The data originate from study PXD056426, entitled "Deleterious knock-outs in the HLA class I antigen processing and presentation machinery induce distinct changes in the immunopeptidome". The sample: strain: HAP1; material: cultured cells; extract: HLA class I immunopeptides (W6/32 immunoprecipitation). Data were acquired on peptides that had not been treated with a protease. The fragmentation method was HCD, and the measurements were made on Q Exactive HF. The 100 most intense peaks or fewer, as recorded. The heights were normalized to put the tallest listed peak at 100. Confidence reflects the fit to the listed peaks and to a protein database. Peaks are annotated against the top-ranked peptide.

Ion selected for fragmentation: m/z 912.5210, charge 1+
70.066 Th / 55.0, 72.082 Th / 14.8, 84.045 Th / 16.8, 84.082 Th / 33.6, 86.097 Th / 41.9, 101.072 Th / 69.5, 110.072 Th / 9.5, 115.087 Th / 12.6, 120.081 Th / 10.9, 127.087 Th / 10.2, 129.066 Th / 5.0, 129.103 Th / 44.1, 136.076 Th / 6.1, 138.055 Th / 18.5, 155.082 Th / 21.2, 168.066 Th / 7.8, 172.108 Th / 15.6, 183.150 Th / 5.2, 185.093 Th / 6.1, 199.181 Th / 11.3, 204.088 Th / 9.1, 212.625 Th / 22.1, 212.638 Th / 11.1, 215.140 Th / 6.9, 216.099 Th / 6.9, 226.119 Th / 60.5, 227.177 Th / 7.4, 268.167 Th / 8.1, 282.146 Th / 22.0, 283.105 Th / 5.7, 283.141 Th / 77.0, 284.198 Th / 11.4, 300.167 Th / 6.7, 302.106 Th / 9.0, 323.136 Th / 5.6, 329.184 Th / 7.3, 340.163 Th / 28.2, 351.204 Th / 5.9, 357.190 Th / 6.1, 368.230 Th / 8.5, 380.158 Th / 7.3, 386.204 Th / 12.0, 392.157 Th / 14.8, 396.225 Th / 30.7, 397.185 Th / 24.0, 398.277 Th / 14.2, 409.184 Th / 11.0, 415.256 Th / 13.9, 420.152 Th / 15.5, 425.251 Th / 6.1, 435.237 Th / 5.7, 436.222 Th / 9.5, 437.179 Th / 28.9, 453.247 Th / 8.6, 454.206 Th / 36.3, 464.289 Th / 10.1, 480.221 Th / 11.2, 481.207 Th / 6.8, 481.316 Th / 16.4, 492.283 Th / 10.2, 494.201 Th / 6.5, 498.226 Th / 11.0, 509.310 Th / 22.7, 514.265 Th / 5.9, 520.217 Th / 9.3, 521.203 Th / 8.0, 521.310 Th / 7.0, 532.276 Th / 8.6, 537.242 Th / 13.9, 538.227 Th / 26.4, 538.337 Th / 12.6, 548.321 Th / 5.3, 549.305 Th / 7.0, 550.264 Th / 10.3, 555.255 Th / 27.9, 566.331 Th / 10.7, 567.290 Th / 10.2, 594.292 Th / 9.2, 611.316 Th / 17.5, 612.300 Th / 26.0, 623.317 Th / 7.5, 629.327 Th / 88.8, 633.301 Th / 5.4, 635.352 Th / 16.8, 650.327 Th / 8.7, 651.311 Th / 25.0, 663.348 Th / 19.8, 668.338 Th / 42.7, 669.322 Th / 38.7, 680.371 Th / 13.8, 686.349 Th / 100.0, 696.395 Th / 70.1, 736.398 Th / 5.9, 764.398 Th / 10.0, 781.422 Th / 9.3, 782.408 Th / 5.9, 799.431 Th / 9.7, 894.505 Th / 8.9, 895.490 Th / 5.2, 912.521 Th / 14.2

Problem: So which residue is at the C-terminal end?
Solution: L/I (leucine or isoleucine).

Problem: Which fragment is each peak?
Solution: 70.066 (P immonium), 84.045 (Q-17 immonium), 86.097 (L/I immonium), 101.072 (Q immonium), 199.181 (a2), 215.140 (y2-18), 227.177 (b2), 268.167 (internal-LGP), 283.141 (internal-GPQ), 284.198 (b3), 329.184 (y3-18), 340.163 (internal-GPQG), 386.204 (y4-18), 396.225 (internal-LGPQ), 397.185 (internal-PQGN), 481.316 (a5), 492.283 (b5-17), 509.310 (b5), 514.265 (y5-18), 532.276 (y5), 538.337 (a6), 548.321 (b6-18), 549.305 (b6-17), 566.331 (b6), 611.316 (y6-18), 612.300 (y6-17), 629.327 (y6), 663.348 (b7-17), 668.338 (y7-18), 669.322 (y7-17), 680.371 (b7), 686.349 (y7), 764.398 (b8-17), 781.422 (b8), 782.408 (y8-17), 799.431 (y8), 894.505 (precursor-18), 895.490 (precursor-17), 912.521 (precursor)

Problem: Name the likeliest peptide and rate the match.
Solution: ILGPQGNTI - firm